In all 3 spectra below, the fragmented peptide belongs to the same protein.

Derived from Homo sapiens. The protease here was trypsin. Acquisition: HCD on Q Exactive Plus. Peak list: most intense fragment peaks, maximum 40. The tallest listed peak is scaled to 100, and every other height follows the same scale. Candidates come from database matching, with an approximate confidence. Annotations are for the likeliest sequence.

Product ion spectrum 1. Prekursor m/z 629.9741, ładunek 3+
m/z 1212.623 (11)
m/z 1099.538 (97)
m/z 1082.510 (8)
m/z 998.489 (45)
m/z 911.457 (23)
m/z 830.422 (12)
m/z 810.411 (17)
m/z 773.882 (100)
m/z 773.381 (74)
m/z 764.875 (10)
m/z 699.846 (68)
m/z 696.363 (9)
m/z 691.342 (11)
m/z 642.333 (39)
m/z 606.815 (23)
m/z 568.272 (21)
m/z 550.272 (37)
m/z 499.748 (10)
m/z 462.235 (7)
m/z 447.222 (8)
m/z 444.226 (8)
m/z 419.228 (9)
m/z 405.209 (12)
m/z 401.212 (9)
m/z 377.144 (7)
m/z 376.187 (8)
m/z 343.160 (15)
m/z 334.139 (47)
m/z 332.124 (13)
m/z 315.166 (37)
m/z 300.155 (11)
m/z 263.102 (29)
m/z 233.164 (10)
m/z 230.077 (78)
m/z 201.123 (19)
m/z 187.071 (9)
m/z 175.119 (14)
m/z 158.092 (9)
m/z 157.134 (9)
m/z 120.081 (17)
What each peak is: 773.882 y13^2+i; 1099.538 y9; 230.077 b3; 773.381 y13^2; 699.846 y12^2; 334.139 int FDA; 998.489 y8; 642.333 y11^2; 550.272 y9^2; 315.166 a4; 263.102 int FD; 606.815 y10^2; 911.457 y7; 568.272 y4; 810.411 y6; 120.081 F immonium; 343.160 b4; 175.119 y1; 405.209 y3; 1212.623 y10; 300.155 int DAI; 499.748 y8^2; 158.092 y1-NH3; 187.071 int DA; 696.363 y5; 1082.510 y9-NH3; 447.222 int LFDA; 376.187 int DLF
Best candidate: GGDLFDAITSTNKYTER - confident

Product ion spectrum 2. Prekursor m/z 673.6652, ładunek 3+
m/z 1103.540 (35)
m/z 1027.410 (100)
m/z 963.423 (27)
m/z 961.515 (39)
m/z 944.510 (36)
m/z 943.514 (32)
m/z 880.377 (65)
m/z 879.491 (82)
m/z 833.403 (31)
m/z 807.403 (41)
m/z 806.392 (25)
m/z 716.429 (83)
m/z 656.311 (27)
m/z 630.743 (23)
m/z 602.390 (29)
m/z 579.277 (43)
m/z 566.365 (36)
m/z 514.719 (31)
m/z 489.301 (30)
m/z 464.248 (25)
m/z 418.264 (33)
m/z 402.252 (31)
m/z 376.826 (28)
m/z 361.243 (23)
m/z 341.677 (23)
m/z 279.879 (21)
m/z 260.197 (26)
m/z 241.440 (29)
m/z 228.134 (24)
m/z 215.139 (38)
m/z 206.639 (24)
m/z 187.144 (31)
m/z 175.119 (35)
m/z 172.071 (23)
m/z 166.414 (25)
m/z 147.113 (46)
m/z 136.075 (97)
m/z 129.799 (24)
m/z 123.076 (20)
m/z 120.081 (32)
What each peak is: 1027.410 b9; 136.075 Y immonium; 716.429 y7; 879.491 y8; 880.377 b8; 147.113 y1; 418.264 y4; 489.301 y5; 602.390 y6; 260.197 y2
Best candidate: YTERDASGM(+15.99)LYNLASAIK - confident

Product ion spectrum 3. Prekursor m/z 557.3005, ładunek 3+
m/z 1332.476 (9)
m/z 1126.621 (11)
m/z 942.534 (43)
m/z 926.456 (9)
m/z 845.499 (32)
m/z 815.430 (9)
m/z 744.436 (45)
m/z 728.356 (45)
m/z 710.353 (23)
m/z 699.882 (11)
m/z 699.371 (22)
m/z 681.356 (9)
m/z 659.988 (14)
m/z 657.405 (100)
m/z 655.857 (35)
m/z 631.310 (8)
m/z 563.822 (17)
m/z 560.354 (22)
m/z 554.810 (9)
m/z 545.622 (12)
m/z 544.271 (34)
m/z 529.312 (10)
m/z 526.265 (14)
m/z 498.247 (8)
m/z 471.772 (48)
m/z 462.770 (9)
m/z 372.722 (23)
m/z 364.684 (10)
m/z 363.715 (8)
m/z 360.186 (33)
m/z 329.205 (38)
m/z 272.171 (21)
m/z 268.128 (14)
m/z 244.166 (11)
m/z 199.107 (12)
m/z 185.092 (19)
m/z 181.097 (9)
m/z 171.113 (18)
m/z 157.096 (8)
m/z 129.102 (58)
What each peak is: 657.405 y6; 129.102 y1-H2O; 471.772 y9^2; 728.356 b8; 744.436 y7; 942.534 y9; 329.205 y6^2; 655.857 y13^2; 544.271 b6; 360.186 b4; 710.353 b8-H2O; 372.722 y7^2; 699.371 y14^2; 560.354 y5; 185.092 int SP; 171.113 int PT-CO; 526.265 b6-H2O; 199.107 int PT; 1126.621 y11; 364.684 b8^2; 926.456 b10; 462.770 y9-H2O^2; 181.097 int PT-H2O; 554.810 y11-H2O^2; 157.096 int SP-CO; 498.247 b11-H2O^2; 363.715 y7-H2O^2
Best candidate: SGKSPSPSPTSPGSLRK - confident

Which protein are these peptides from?
Serine/threonine-protein kinase DCLK1 (DCLK1, O15075).

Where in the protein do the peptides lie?
SGKSPSPSPTSPGSLRK (327-343), GGDLFDAITSTNKYTER (470-486), YTERDASGMLYNLASAIK (483-500).

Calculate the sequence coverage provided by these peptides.
48/740 residues (6%).